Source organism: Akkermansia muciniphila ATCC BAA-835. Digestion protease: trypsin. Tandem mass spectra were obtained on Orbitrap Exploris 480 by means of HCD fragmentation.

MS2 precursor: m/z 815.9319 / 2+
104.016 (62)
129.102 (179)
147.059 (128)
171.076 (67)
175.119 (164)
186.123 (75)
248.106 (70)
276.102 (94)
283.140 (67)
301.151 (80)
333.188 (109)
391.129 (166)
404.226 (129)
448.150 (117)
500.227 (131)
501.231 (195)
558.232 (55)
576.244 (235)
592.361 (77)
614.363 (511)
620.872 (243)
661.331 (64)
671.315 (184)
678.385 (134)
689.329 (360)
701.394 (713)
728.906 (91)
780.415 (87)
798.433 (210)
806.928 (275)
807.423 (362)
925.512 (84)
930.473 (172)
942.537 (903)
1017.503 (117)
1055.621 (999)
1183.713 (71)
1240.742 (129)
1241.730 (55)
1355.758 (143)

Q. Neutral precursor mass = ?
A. Subtract 1.00728 from the m/z and multiply the result by 2: 1629.849 Da.

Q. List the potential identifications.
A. C(+71.04)TDGKLQLSPIAGTR
Match confidence: probable

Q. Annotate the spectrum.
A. a1 at 147.059, y1 at 175.119, internal-GK at 186.123, a2 at 248.106, b2 at 276.102, internal-DGK at 301.151, y3 at 333.188, b3 at 391.129, y4 at 404.226, b4 at 448.150, b5-H2O at 558.232, b5 at 576.244, y11++ at 592.361, y6 at 614.363, y12++ at 620.872, a6 at 661.331, b6-H2O at 671.315, y13++ at 678.385, b6 at 689.329, y7 at 701.394, y14++ at 728.906, prec-H2O++ at 806.928, prec-NH3++ at 807.423, y9-NH3 at 925.512, b8 at 930.473, y9 at 942.537, b9 at 1017.503, y10 at 1055.621, y11 at 1183.713, y12 at 1240.742, y13 at 1355.758